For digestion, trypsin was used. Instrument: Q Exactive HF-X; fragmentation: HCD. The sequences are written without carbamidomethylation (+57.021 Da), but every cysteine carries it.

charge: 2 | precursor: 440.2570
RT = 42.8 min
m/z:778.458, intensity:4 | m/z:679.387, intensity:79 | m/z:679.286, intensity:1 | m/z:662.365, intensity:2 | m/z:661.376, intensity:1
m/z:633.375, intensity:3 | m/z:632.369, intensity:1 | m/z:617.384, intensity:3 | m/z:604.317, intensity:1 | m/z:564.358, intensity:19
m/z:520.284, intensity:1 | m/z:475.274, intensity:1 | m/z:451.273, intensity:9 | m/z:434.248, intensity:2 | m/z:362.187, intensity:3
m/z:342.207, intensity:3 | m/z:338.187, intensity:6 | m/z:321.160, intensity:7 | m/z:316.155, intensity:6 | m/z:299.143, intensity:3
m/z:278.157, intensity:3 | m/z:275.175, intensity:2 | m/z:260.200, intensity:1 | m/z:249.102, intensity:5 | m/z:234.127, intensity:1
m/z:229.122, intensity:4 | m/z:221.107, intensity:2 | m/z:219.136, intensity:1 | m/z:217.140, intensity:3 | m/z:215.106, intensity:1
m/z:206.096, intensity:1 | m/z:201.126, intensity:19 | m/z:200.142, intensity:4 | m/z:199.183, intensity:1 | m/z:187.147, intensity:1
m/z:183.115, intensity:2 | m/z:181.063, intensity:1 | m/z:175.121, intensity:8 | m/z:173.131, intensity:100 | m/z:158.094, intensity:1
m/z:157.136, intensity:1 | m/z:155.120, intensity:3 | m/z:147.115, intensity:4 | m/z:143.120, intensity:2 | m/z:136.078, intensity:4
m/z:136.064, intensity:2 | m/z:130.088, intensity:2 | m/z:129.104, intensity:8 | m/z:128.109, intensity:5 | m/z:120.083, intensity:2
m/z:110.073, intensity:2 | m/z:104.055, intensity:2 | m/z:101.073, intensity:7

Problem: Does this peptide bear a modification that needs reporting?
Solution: No, nothing to report.

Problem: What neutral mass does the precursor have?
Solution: First m/z − 1.00728, then × 2: 878.499 Da.

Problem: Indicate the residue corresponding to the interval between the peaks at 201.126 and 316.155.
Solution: The interval measures 115.029 and matches aspartate (D), residue mass 115.027.

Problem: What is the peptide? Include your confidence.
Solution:
* TVDLIYR - 0.99

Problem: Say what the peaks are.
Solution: 173.13 -> a(2) | 679.39 -> y(5) | 564.36 -> y(4) | 201.13 -> b(2) | 451.27 -> y(3) | 175.12 -> y(1) | 321.16 -> y(2)-NH3 | 316.16 -> b(3) | 338.19 -> y(2) | 229.12 -> int(DL) | 778.46 -> y(6) | 136.08 -> imm(Y) | 342.21 -> int(DLI) | 183.12 -> b(2)-H2O | 662.37 -> y(5)-NH3 | 434.25 -> y(3)-NH3 | 661.38 -> y(5)-H2O | 158.09 -> y(1)-NH3 | 215.11 -> int(VD)

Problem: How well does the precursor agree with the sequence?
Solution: A theoretical m/z of 440.2504 puts the error at +15.1 ppm.